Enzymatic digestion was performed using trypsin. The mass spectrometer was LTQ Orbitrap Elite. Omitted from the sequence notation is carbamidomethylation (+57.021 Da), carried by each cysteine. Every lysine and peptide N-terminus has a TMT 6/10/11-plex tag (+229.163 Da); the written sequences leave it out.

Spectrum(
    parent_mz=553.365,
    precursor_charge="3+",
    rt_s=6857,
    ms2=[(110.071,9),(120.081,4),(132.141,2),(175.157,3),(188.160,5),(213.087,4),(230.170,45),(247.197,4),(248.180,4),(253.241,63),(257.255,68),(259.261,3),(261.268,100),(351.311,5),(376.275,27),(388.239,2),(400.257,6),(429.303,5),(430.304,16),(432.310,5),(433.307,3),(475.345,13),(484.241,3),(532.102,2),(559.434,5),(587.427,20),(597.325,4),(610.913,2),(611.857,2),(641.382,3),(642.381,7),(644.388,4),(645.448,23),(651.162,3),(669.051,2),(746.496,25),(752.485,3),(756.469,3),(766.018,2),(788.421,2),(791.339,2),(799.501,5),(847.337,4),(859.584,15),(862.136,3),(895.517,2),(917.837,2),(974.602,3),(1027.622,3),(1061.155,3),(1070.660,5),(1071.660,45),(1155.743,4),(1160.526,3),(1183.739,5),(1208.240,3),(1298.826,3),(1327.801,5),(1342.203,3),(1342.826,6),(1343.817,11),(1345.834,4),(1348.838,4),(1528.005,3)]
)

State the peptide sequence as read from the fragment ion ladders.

The precursor's neutral mass is 1657.073 Da, given m/z 553.365 and charge 3+.

y ladder as read from the C-terminus, with water plus a proton (19.018) as the base:
y1 376.275: +357.257 = K(+229.16)
y2 475.345: +99.070 = V
y4 645.448: +170.103 = a gap that fits A + V, or G + L/I (order open)
y5 746.496: +101.048 = T
y6 859.584: +113.088 = L/I
y7 974.602: +115.018 = D
y8 1071.660: +97.058 = P
MH+ exceeds the last y ion by 586.42, corresponding to K(+229.16) with the terminal +229.16

b series, N-terminal end first, starting from the mass of a proton (1.007):
b1 587.427: +586.420 = K(+229.16) with the terminal +229.16
b3 799.501: +212.074 = a gap that fits D + P (order open)
b 1070.660: +271.159 = an unread stretch
b 1183.739: +113.079 = L/I
From the end of the b ladder to the whole peptide (MH+, less water): 456.33 = a gap that fits K(+229.16) + V (order open)

From b 1070.660, y 645.448 and the neutral mass: 57.02 = G

Calculated mass 1657.075 Da; matched peptide KPDITGLVK. Telling L from I takes more than these masses.

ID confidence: almost certain
Annotated peaks:
- 230.170: whole tag
- 376.275: y1+
- 400.257: b3++
- 475.345: y2+
- 484.241: int(PDITG)
- 559.434: a1+
- 587.427: b1+
- 597.325: int(PDITGL)
- 645.448: y4+
- 746.496: y5+
- 799.501: b3+
- 859.584: y6+
- 974.602: y7+
- 1070.660: b6+
- 1071.660: y8+
- 1155.743: a7+
- 1183.739: b7+